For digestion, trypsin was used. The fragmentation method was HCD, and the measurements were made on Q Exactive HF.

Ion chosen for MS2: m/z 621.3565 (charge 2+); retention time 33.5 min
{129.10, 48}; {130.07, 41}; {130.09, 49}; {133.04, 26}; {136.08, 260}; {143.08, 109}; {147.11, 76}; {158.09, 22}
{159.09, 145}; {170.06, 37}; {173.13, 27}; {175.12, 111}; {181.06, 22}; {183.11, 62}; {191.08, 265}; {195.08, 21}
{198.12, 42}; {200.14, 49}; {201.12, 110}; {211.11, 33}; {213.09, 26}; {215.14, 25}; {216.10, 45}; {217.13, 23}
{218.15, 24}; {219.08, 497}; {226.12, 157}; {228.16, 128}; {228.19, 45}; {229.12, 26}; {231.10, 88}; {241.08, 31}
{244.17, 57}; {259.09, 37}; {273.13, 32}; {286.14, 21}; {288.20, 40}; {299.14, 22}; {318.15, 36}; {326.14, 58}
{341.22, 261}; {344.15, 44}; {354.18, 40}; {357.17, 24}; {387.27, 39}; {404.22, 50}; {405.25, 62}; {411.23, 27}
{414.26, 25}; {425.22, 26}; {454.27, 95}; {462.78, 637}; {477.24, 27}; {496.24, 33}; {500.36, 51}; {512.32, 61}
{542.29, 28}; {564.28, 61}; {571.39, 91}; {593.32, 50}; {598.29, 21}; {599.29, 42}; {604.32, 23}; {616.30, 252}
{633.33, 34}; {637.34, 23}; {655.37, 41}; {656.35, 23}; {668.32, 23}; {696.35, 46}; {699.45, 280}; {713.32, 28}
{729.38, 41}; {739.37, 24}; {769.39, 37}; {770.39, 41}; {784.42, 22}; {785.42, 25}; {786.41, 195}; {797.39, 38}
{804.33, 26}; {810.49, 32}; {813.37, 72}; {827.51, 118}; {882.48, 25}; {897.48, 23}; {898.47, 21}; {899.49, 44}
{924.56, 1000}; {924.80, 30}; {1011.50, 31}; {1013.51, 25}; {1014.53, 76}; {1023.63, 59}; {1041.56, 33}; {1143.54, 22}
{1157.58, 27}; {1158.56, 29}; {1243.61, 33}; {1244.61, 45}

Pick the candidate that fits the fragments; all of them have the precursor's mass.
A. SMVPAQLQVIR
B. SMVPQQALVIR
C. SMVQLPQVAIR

It is B, SMVPQQALVIR.

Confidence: 99%
Marked peaks: 924.56 [y8] | 462.78 [y8++] | 219.08 [b2] | 699.45 [y6] | 191.08 [a2] | 226.12 [internal PQ] | 827.51 [y7] | 175.12 [y1] | 454.27 [y8-NH3++] | 571.39 [y5] | 512.32 [y9++] | 1023.63 [y9] | 500.36 [y4] | 198.12 [internal PQ-CO] | 288.20 [y2] | 354.18 [internal PQQ] | 387.27 [y3] | 318.15 [b3] | 810.49 [y7-NH3] | 425.22 [internal PQQA] | 414.26 [y7++] | 158.09 [y1-NH3]